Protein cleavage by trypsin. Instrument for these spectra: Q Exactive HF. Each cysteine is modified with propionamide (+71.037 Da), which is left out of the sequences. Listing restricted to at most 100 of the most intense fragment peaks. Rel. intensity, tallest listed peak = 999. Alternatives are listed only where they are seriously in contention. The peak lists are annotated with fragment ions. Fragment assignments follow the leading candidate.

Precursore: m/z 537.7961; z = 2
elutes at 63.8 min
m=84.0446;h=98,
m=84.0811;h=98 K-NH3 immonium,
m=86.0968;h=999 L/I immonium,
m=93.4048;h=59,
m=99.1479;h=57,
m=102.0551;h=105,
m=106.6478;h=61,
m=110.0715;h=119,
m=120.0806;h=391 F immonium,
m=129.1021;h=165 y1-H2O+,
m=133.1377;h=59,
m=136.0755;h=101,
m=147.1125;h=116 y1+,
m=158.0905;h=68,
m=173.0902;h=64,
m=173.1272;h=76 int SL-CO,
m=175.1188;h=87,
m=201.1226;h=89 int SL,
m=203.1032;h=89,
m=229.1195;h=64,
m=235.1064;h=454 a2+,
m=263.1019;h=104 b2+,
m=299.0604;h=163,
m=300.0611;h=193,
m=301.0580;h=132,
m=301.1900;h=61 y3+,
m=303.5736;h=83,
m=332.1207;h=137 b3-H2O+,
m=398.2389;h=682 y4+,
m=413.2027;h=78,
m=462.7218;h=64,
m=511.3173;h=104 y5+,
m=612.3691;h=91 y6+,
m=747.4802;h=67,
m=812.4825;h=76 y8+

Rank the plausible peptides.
{"DFSLTLPPGK": 0.99}